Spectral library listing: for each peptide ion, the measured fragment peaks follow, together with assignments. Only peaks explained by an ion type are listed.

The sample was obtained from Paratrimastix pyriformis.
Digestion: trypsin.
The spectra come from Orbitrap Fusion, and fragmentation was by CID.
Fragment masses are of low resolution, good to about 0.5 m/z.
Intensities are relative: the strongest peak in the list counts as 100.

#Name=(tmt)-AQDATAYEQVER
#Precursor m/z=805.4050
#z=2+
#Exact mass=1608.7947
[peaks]
m/z:273.32 | abundance:2 | assignment:a1
m/z:287.15 | abundance:3 | assignment:y2-NH3
m/z:301.21 | abundance:6 | assignment:b1
m/z:304.15 | abundance:2 | assignment:y2
m/z:385.27 | abundance:3 | assignment:y3-H2O
m/z:429.32 | abundance:9 | assignment:b2
m/z:531.27 | abundance:21 | assignment:y4
m/z:544.25 | abundance:78 | assignment:b3
m/z:545.33 | abundance:5 | assignment:b3 isotope
m/z:615.39 | abundance:5 | assignment:b4
m/z:660.47 | abundance:3 | assignment:y5
m/z:716.37 | abundance:8 | assignment:b5
m/z:787.27 | abundance:17 | assignment:b6
m/z:788.29 | abundance:4 | assignment:b6 isotope
m/z:796.52 | abundance:27 | assignment:prec-H2O 2+
m/z:823.39 | abundance:6 | assignment:y6
m/z:894.54 | abundance:9 | assignment:y7
m/z:922.54 | abundance:3 | assignment:a7
m/z:950.67 | abundance:17 | assignment:b7
m/z:995.58 | abundance:9 | assignment:y8
m/z:1066.68 | abundance:100 | assignment:y9
m/z:1079.57 | abundance:26 | assignment:b8
m/z:1181.67 | abundance:14 | assignment:y10
m/z:1207.69 | abundance:9 | assignment:b9
m/z:1292.62 | abundance:3 | assignment:y11-NH3
m/z:1306.90 | abundance:6 | assignment:b10
m/z:1309.78 | abundance:12 | assignment:y11
m/z:1310.61 | abundance:2 | assignment:y11 isotope
m/z:1435.87 | abundance:23 | assignment:b11
Confidence: confident, 99%

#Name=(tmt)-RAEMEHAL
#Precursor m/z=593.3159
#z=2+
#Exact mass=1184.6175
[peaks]
m/z:340.30 | abundance:8 | assignment:y3
m/z:386.36 | abundance:3 | assignment:b1
m/z:423.75 | abundance:23 | assignment:b5 2+
m/z:457.31 | abundance:2 | assignment:b2
m/z:469.20 | abundance:3 | assignment:y4
m/z:492.28 | abundance:99 | assignment:b6 2+
m/z:527.81 | abundance:100 | assignment:b7 2+
m/z:584.51 | abundance:36 | assignment:prec-H2O 2+
m/z:586.28 | abundance:6 | assignment:b3
m/z:717.44 | abundance:4 | assignment:b4
m/z:800.33 | abundance:2 | assignment:y7
m/z:829.50 | abundance:5 | assignment:b5-NH3
m/z:846.55 | abundance:24 | assignment:b5
m/z:983.57 | abundance:3 | assignment:b6
Confidence: confident, 99%

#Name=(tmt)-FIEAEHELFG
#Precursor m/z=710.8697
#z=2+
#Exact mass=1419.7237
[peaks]
m/z:478.74 | abundance:14 | assignment:b6 2+
m/z:543.30 | abundance:80 | assignment:b7 2+
m/z:599.81 | abundance:100 | assignment:b8 2+
m/z:601.25 | abundance:2 | assignment:b3-H2O
m/z:602.13 | abundance:5 | assignment:y5
m/z:619.16 | abundance:4 | assignment:b3
m/z:673.29 | abundance:59 | assignment:b9 2+
m/z:819.45 | abundance:9 | assignment:b5
Confidence: confident, 99%